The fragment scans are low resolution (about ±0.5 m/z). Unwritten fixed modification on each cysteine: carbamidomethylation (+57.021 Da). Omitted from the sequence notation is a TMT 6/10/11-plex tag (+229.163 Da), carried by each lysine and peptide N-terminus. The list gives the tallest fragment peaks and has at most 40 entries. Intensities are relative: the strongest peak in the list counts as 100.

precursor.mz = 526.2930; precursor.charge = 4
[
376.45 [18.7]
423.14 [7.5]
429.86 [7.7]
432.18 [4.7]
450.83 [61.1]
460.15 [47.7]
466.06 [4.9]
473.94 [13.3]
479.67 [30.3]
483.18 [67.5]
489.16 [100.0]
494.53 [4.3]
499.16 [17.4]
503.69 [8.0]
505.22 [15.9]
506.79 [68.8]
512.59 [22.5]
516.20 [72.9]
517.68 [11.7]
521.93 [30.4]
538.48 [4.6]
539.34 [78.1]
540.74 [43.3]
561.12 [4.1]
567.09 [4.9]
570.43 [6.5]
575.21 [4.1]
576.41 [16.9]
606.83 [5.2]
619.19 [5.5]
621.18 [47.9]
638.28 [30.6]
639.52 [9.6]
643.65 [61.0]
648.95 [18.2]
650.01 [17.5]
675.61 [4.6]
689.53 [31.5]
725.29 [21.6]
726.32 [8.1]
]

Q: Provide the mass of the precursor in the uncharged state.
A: 2101.143 Da [(m/z − 1.00728) × 4].

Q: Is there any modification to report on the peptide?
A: None.

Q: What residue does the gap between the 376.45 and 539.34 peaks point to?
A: That is a gap of 162.89, so it matches tyrosine (Y) (residue mass 163.06).

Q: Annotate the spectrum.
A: 376.45: y(1); 539.34: y(2); 725.29: y(4); 540.74: b(5)^2; 621.18: b(6)^2; 689.53: b(7)^2; 460.15: b(7)^3; 489.16: b(8)^3; 576.41: b(10)^3; 638.28: y(3) or a(3); 521.93: parent-18^4; 726.32: y(4)+i

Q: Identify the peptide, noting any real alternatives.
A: LYCGKCHSVYK (99%)

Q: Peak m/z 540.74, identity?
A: m/z 540.74 is due to b(5)^2, that is, the first 5 residues (LYCGK), charge 2+.

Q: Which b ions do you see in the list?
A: b5, b6, b7, b8 and b10.